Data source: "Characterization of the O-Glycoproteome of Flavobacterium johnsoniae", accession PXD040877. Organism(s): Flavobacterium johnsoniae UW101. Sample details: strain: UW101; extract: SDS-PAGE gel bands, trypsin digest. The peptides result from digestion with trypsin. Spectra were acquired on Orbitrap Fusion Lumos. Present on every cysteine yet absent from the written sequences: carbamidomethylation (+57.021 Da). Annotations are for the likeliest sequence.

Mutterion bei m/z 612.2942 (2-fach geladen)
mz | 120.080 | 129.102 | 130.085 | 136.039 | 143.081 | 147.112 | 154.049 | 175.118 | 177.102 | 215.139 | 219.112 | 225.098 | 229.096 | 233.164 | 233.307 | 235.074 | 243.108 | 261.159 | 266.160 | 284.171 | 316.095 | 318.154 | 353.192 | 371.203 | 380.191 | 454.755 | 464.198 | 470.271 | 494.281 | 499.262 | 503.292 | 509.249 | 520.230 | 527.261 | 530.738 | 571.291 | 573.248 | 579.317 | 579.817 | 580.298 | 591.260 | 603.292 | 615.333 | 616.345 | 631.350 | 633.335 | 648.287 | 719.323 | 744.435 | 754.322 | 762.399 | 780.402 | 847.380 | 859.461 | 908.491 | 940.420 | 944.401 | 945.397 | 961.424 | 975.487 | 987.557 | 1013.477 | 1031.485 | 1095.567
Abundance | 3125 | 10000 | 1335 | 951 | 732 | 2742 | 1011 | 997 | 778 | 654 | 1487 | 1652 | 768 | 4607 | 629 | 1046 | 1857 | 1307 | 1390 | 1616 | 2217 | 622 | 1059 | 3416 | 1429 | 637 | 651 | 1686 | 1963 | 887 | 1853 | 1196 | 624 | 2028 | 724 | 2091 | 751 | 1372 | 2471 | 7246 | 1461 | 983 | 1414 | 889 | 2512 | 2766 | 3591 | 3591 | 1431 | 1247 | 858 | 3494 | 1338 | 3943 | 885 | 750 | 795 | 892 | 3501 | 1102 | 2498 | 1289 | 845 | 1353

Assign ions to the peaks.
147.112 (y(1)) | 284.171 (y(2)) | 371.203 (y(3)) | 470.271 (y(4)) | 633.335 (y(5)) | 780.402 (y(6)) | 908.491 (y(7)) | 454.755 (y(7)^2+) | 316.095 (b(3)) | 591.260 (b(5)) | 754.322 (b(6)) | 940.420 (b(8)) | 129.102 (y(1)-H2O) | 130.085 (y(1)-NH3) | 266.160 (y(2)-H2O) | 353.192 (y(3)-H2O) | 762.399 (y(6)-H2O) | 380.191 (b(4)-CH4SO) | 527.261 (b(5)-CH4SO) | 573.248 (b(5)-H2O) | 1013.477 (b(9)-CH4SO) | 580.298 (prec-CH4SO^2+) | 603.292 (prec-H2O^2+) | 120.080 (imm F)

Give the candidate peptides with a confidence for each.
[Gln->pyro-Glu]-QGM[Oxidation]KFYVSHK
Confidence: near certain, 99%
Alternative assignments: none in contention
Likely interfering peptide: FINQAGACNAR, 2+, precursor 611.29. Ions: 175.118 (y(1)) | 261.159 (b(2)) | 520.230 (y(4)) | 648.287 (y(6)) | 719.323 (y(7)) | 847.380 (y(8)) | 961.424 (y(9))